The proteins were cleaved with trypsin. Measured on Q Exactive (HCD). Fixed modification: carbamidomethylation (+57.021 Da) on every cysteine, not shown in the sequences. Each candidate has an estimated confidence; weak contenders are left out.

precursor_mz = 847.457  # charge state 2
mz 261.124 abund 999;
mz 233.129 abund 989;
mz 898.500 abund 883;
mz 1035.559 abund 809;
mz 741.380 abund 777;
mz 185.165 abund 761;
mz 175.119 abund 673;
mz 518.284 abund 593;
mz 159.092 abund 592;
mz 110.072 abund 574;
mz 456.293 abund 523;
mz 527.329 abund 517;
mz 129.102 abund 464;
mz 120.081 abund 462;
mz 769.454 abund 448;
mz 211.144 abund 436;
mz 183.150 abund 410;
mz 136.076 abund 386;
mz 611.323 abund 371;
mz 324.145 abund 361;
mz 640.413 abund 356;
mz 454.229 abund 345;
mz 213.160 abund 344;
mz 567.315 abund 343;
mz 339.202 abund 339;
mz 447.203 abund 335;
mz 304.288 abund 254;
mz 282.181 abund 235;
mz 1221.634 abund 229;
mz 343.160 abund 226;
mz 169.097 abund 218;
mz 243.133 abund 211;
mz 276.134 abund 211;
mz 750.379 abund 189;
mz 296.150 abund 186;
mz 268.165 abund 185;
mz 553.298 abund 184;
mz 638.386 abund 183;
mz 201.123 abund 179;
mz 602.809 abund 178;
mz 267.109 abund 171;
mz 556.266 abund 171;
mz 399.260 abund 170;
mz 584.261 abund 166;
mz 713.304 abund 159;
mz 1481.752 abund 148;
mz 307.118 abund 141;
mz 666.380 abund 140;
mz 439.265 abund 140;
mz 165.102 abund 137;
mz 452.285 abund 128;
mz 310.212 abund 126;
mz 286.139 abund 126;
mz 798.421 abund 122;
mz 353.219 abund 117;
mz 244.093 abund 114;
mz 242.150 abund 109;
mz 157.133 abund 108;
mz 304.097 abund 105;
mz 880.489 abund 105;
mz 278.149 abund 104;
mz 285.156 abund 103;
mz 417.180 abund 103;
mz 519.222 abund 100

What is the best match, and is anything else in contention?
VLPYWHEEIAPAIR
Match confidence: 0.99

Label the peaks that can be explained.
y1	175.119
y4	456.293
y5	527.329
y6	640.413
y7	769.454
y8	898.500
y9	1035.559
y9²⁺	518.284
y10	1221.634
y10²⁺	611.323
y12	1481.752
y12²⁺	741.380
b2	213.160
b3	310.212
y4-NH3	439.265
y8-H2O	880.489
y10-NH3²⁺	602.809
b7-H2O²⁺	454.229
a2	185.165
int(AP)	169.097
int(LP-CO)	183.150
int(LP)	211.144
int(PY-CO)	233.129
int(EI)	243.133
int(PY)	261.124
int(HE)	267.109
int(IAP)	282.181
int(WH-CO)	296.150
int(WH)	324.145
int(IAPA)	353.219
int(PYW)	447.203
int(PYWH)	584.261
int(PYWHE)	713.304
H immonium	110.072
Y immonium	136.076
W immonium	159.092

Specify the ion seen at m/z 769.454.
The signal at m/z 769.454 corresponds to y7, namely the last 7 residues (EIAPAIR), charge 1+.

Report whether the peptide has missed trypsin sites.
No, none.